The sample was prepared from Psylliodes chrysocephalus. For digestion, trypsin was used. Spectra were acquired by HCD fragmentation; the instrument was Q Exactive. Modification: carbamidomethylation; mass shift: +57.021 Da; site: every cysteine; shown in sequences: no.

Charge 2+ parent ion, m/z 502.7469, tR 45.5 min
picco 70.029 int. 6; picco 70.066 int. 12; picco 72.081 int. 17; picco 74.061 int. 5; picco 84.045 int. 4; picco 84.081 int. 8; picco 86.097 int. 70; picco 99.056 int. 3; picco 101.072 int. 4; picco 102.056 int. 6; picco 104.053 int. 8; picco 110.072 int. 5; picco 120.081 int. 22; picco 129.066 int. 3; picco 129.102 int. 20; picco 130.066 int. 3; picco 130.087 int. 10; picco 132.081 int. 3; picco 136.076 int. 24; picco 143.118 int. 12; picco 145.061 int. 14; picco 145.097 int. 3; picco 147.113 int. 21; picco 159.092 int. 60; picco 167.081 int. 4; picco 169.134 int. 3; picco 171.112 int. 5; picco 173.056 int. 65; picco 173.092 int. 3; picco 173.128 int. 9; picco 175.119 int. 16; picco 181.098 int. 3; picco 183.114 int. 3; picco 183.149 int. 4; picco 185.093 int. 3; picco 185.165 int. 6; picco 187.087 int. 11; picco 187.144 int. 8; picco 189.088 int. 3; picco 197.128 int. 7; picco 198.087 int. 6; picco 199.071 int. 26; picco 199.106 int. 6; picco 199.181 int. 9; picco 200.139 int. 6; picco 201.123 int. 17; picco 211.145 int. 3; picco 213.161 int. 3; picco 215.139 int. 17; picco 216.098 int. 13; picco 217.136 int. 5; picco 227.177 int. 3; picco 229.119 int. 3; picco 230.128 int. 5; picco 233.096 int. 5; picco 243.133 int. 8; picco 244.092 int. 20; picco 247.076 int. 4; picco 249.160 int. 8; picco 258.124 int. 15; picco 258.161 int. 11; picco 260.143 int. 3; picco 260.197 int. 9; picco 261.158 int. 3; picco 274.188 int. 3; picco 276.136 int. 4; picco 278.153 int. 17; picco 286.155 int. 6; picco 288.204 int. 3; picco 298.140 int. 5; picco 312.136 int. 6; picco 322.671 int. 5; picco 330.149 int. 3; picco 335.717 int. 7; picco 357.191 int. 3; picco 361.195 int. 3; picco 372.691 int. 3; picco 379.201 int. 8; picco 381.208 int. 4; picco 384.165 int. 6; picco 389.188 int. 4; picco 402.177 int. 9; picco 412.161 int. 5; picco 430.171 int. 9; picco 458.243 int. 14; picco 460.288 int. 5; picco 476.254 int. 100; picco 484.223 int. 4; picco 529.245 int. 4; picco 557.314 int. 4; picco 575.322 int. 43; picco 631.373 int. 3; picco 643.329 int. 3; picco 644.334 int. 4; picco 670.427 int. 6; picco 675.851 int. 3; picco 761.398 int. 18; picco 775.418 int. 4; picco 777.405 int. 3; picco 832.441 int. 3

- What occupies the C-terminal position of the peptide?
  K, that is, lysine.

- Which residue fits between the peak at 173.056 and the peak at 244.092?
  Measured gap 71.036 versus residue mass 71.037: a match to alanine (A).

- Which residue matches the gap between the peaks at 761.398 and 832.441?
  The separation is 71.043, consistent with alanine (A) at residue mass 71.037.

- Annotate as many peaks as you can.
  147.113 -> y1+ +K, 278.153 -> y2+ +M, 379.201 -> y3+ +T, 476.254 -> y4+ +P, 575.322 -> y5+ +V, 761.398 -> y6+ +W, 381.208 -> y6++, 832.441 -> y7+ +A, 173.056 -> b2+ +N[Deamidated]G, 244.092 -> b3+ +A, 430.171 -> b4+ +W, 529.245 -> b5+ +V, 129.102 -> y1-H2O+, 130.087 -> y1-NH3+, 260.143 -> y2-H2O+, 361.195 -> y3-H2O+, 458.243 -> y4-H2O+, 557.314 -> y5-H2O+, 372.691 -> y6-NH3++, 412.161 -> b4-H2O+, 145.061 -> a2+, 216.098 -> a3+, 402.177 -> a4+, 101.072 -> int. GA-CO, 129.066 -> int. GA, 169.134 -> int. VP-CO, 171.112 -> int. PT-CO, 181.098 -> int. PT-H2O, 197.128 -> int. VP, 199.106 -> int. PT, 230.128 -> int. AW-CO, 233.096 -> int. TM, 258.124 -> int. AW, 258.161 -> int. WV-CO, 286.155 -> int. WV, 312.136 -> int. PTM-H2O, 330.149 -> int. PTM, 357.191 -> int. AWV, 70.066 -> imm. P, 72.081 -> imm. V, 74.061 -> imm. T, 84.081 -> imm. K-NH3, 104.053 -> imm. M, 159.092 -> imm. W

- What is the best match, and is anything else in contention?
  1) N[Deamidated]GAWVPTMK	very strong